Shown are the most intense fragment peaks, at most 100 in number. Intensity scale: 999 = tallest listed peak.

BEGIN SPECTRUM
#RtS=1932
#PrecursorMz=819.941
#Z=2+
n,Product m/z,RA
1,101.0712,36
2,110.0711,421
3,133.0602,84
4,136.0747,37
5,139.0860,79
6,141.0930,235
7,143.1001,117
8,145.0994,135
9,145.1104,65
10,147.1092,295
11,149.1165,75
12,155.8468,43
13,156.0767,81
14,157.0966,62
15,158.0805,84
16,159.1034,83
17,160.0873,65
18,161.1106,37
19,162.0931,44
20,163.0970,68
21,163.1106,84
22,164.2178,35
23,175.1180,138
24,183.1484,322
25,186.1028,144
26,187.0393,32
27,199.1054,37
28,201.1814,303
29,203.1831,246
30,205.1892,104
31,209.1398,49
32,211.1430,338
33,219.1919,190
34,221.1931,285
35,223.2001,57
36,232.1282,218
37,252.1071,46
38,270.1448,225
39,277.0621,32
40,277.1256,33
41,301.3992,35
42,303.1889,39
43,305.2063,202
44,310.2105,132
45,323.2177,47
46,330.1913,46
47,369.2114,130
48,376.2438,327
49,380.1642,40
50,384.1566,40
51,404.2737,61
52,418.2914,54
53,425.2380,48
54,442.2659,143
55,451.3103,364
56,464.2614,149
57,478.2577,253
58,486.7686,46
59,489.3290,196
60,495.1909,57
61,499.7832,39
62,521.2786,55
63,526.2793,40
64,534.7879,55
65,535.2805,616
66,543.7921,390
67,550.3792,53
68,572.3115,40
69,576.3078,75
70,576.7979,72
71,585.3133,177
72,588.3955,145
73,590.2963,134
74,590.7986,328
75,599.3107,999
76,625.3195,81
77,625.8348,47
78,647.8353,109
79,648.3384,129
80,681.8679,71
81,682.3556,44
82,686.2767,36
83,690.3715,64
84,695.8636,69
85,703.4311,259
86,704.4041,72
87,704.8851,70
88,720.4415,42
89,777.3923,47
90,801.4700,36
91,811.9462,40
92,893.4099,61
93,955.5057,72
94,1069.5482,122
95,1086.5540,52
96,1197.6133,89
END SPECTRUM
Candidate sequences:
- [iTRAQ8plex]-ALVDDHNQPIVN (almost certain)
Mods: an iTRAQ 8-plex tag on the N-terminus
Chemical formula: C64[13C]7H115N20[15N]O23
Intensity explained: 41%
Bond coverage: 10 of 11
Termini: one end was not made by the enzyme
Order not shown by the fragments: D5-H6
Peak assignments: 133.0602 -> y1, 232.1282 -> y2, 442.2659 -> y4, 376.2438 -> b1, 489.3290 -> b2, 588.3955 -> b3, 703.4311 -> b4, 955.5057 -> b6, 478.2577 -> b6++, 1069.5482 -> b7, 535.2805 -> b7++, 1197.6133 -> b8, 599.3107 -> b8++, 647.8353 -> b9++, 425.2380 -> y4-NH3, 526.2793 -> b7-H2O++, 590.2963 -> b8-H2O++, 590.7986 -> b8-NH3++, 695.8636 -> b10-NH3++, 310.2105 -> PIV internal, 380.1642 -> HNQ internal, 495.1909 -> DHNQ internal, 101.0712 -> imm. Q, 110.0711 -> imm. H, 648.3384 -> b9++ 13C

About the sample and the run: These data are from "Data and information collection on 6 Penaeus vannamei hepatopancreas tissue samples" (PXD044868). Sample: Penaeus vannamei. Sample details: material: hepatopancreas; treatment: white spot syndrome virus infection; time: 12 h post infection. Protein cleavage by trypsin. Recorded on Q Exactive HF.